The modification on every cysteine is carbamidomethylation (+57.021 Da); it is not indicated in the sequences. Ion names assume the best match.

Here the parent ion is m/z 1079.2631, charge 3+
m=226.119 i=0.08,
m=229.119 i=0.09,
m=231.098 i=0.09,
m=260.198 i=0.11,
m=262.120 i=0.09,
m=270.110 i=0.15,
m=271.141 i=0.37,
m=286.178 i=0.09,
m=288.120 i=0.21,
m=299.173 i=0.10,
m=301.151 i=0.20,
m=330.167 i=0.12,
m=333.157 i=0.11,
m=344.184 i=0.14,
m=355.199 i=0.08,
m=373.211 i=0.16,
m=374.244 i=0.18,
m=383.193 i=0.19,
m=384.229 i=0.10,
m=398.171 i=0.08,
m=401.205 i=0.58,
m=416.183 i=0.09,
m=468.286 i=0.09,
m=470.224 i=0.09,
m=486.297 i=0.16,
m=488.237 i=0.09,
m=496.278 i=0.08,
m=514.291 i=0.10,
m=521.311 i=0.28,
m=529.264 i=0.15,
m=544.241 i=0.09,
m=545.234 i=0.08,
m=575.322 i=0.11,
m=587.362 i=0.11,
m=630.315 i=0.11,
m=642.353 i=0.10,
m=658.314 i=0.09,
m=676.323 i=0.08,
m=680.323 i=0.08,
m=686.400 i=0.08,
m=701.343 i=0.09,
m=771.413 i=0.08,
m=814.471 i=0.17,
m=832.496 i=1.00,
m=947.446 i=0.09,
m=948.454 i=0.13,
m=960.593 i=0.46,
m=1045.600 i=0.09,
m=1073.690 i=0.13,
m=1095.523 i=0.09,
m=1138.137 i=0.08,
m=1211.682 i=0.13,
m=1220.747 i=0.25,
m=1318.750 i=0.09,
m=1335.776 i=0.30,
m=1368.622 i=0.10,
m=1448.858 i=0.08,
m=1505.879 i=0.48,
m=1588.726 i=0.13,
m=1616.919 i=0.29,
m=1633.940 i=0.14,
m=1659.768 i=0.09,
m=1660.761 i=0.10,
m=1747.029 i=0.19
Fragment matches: y2 260.20, y3 374.24, y4 521.31, y7 832.50, y8 960.59, y10 1220.75, y11 1335.78, y12 1448.86, y13 1505.88, y14 1633.94, y15 1747.03, y18++ 1045.60, y20++ 1138.14, y21++ 1211.68, b3 286.18, b4 401.21, b5 514.29, y11-NH3 1318.75, y14-NH3 1616.92, b4-H2O 383.19, b5-H2O 496.28, a4 373.21, a5 486.30, int. DI 229.12, int. TE 231.10, int. FN 262.12, int. ATD-H2O 270.11, int. ATD 288.12, int. LQG 299.17, int. SNV 301.15, int. TDI 330.17, int. FGQ 333.16, int. TEL 344.18, int. GQTE 416.18
Candidate sequences:
* IATDISNVFGQTELLQGIDFIKPTIFNLK (99%)
Modified residues: none; Molecular formula: C150H239N35O44; Precursor error: +4.2 ppm; Backbone bonds with an ion: 17 of 28; Precursor neutral mass: 3234.767 Da

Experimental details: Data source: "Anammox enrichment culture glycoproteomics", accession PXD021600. The study's record names Candidatus Kuenenia stuttgartensis and Candidatus Brocadia sapporoensis. The study characterises the surface-layer protein glycosylation of anammox bacteria, mainly Ca. Kuenenia stuttgartiensis, using a new untargeted glycoproteomics approach that bins glycan masses from high-resolution shotgun proteomics data. Enrichment culture biomass and a gel-isolated putative surface-layer protein of Ca. Brocadia sapporoensis were analysed. The sample: material: enrichment culture biomass. Proteolysis: trypsin. The peptide ions were fragmented by HCD; the mass spectrometer was Q Exactive.